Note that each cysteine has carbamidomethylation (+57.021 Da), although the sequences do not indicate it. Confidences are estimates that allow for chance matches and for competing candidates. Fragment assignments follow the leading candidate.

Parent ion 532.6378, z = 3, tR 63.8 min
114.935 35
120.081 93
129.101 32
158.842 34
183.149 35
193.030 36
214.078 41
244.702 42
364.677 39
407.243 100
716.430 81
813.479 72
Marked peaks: 407.243 [y9++] | 716.430 [y8] | 813.479 [y9] | 129.101 [y1-H2O]
Candidate peptides:
1. AAVEEGILPGGGTALLK (possible, 60%)
Precursor neutral mass: 1594.892 Da

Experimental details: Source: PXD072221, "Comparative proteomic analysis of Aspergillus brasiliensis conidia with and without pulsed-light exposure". The sample comes from Aspergillus brasiliensis CBS 101740. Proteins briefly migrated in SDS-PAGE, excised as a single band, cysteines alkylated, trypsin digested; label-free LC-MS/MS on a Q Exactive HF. Cleavage enzyme: trypsin. The mass spectrometer was Q Exactive HF.